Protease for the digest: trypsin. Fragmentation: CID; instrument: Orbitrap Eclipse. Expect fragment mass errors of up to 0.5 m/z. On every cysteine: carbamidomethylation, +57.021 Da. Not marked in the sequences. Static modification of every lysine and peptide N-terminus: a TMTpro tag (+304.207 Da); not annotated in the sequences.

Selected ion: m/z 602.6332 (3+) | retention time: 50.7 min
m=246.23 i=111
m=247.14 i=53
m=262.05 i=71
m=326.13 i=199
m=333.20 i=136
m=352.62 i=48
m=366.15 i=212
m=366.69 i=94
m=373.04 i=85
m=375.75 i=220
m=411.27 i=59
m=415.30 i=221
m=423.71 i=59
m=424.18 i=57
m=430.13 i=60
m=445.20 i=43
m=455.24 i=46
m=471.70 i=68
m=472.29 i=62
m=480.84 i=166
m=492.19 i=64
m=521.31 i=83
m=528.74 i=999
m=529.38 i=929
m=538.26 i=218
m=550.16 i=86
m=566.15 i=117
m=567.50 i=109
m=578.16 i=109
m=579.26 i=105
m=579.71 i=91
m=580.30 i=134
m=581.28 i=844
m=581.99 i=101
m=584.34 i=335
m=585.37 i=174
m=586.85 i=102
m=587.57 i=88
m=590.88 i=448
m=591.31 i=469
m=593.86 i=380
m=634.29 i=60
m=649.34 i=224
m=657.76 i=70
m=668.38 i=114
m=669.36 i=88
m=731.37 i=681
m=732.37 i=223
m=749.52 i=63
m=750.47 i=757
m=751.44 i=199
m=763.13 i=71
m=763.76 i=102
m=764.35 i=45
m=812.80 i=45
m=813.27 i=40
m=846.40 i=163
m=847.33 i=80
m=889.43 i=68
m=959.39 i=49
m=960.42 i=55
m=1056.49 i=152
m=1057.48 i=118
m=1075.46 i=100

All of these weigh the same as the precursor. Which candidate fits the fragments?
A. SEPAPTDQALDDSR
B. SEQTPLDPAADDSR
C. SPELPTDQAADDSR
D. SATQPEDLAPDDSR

Pick B, SEQTPLDPAADDSR. The counts of b and y ions that match are 4 for A, 17 for B, 7 for C and 4 for D.

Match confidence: 0.99
Fragment matches:
y(2)	262.05
y(7)^2	366.15
b(4)^2	375.75
y(8)^2	423.71
y(4)	492.19
b(2)	521.31
y(10)^2	528.74
b(7)^2	538.26
y(11)^2	579.71
b(8)^2	586.85
y(6)	634.29
b(3)	649.34
y(7)	731.37
b(4)	750.47
b(4) isotope	751.44
y(8)	846.40
y(9)	959.39
b(6)	960.42
y(10)	1056.49
y(10) isotope	1057.48
b(7)	1075.46